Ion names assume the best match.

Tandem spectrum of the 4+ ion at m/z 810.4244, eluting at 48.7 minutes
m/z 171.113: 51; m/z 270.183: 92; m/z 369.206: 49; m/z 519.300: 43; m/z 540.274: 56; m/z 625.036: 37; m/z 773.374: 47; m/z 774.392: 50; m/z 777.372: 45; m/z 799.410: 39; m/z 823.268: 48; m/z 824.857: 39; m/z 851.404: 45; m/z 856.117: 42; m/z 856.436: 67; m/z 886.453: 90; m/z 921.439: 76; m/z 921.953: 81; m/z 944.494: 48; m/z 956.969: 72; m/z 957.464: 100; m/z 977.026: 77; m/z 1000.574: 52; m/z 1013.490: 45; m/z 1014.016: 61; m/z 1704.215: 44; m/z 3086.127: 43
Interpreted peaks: 171.113 -> b_2 | 270.183 -> b_3 | 369.206 -> y_3 | 773.374 -> y_7 | 777.372 -> y_14-NH3^2 | 886.453 -> y_8 | 921.439 -> y_17^2 | 956.969 -> y_18^2 | 957.464 -> y_18^2 iso1 | 1013.490 -> y_19^2
Top candidate: GLVLAGYPAEEILAAAEEQQADLIVM(+15.99)GTHGR (90%)
Modifications: oxidation on M26; Molecular formula: C141H228N38O47S; Precursor mass error: +10.6 ppm; Intensity explained: 43%; Backbone bonds with an ion: 8 of 30; Precursor neutral mass: 3237.668 Da; Residues the ladder does not order: G1-L2, L4-I12, A15-L23, V25-T28, H29-R31

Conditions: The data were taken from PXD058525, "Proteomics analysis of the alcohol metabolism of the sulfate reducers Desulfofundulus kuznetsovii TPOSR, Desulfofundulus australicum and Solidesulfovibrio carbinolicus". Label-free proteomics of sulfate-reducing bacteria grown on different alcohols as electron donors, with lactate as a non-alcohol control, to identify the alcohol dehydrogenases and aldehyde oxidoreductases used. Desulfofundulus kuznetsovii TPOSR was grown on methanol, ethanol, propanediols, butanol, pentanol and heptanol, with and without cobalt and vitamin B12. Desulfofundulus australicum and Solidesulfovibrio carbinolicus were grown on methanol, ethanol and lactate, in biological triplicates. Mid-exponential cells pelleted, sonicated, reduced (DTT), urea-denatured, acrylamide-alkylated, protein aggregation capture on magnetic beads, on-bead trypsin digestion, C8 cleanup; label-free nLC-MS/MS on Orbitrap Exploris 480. The sample: material: cells; genotype: wild type; treatment: electron donor: ethanol; dose: 20 mM; medium: sulfate basal medium with cobalt and vitamin B12; time: mid-exponential phase. Digested with trypsin. Run on Orbitrap Exploris 480, fragmented with HCD.